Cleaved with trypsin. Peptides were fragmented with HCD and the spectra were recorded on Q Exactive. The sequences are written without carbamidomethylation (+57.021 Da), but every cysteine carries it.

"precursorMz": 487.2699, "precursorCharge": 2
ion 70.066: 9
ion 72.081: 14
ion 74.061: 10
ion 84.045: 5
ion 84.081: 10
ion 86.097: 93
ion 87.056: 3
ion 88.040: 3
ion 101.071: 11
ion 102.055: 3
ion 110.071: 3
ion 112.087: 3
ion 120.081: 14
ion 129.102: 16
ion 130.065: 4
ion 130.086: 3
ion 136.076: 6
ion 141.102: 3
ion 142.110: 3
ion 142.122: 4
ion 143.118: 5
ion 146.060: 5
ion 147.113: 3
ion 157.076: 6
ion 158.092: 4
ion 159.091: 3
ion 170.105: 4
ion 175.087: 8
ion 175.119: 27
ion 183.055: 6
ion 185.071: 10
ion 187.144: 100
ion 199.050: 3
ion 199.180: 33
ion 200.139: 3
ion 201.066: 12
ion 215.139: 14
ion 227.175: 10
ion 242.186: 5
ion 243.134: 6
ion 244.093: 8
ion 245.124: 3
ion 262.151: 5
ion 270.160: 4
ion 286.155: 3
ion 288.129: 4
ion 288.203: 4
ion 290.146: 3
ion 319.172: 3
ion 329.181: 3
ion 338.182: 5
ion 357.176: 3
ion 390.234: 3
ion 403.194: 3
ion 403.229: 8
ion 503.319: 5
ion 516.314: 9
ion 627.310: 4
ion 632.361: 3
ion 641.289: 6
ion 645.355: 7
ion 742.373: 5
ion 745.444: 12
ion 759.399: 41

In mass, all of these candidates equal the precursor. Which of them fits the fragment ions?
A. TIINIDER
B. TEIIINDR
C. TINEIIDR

Answer: C
Match counts for b and y ions: 3 for A, 2 for B and 8 for C.

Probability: 99%
Marked peaks: {"187.144": "a2", "86.097": "imm L/I", "759.399": "y6", "199.180": "II-CO internal", "175.119": "y1", "215.139": "b2", "227.175": "II internal", "74.061": "a1", "516.314": "y4", "244.093": "NE internal", "403.229": "y3", "645.355": "y5", "243.134": "EI internal", "742.373": "y6-NH3", "84.045": "imm E-H2O", "158.092": "y1-NH3", "357.176": "INE internal", "290.146": "y2", "87.056": "imm N", "102.055": "imm E", "112.087": "imm R-NH3", "88.040": "imm D", "329.181": "b3"}